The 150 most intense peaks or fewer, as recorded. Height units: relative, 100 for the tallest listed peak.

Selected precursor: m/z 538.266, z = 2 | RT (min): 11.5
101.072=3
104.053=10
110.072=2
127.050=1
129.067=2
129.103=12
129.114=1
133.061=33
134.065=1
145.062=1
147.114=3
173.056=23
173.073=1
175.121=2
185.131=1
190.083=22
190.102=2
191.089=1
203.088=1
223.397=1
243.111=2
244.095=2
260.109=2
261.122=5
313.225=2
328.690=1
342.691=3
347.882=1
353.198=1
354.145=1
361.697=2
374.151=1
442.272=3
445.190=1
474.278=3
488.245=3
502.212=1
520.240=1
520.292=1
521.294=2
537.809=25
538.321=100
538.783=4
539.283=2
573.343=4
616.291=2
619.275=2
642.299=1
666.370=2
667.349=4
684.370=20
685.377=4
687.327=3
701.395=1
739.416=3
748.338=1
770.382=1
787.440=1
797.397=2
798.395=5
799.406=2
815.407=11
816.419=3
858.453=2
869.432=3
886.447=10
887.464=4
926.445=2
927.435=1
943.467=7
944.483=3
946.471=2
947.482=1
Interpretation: KALENQMAGN
Confidence in the match: confident, 99%
PTMs: none; Chemical formula: C43H74N14O16S; Monoisotopic mass: 1074.5128 Da; Matched intensity: 47%; Measured neutral mass: 1074.517 Da; Residues whose order the peaks leave open: K1-L3, N5-Q6
Fragment ions: 101.072 immonium Q, 104.053 immonium M, 129.067 int(AG), 133.061 y_1, 134.065 y_1 13C, 173.056 y_2-NH3, 185.131 int(AL), 190.083 y_2, 203.088 int(MA), 243.111 y_3-H2O, 244.095 y_3-NH3, 260.109 int(QM), 261.122 y_3, 313.225 b_3, 342.691 b_6++, 374.151 y_4-H2O, 442.272 b_4, 445.190 int(NQMA), 666.370 b_6-H2O, 667.349 b_6-NH3, 684.370 b_6, 685.377 b_6 13C, 797.397 b_7-H2O, 798.395 b_7-NH3, 815.407 b_7, 858.453 a_8, 869.432 b_8-NH3, 886.447 b_8, 926.445 b_9-NH3, 943.467 b_9

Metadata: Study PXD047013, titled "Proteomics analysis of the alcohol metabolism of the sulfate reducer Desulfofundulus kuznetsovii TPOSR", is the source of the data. The sample was taken from Desulfofundulus sp. TPOSR. Recorded for this sample: strain: TPOSR (DSM 110707); genome: GCF_011393055.1; material: cells; treatment: lactate (20 mM) as electron donor; time: mid-exponential phase. Proteolysis was carried out with trypsin. For these measurements the instrument was Orbitrap Exploris 480 and fragmentation was done by HCD.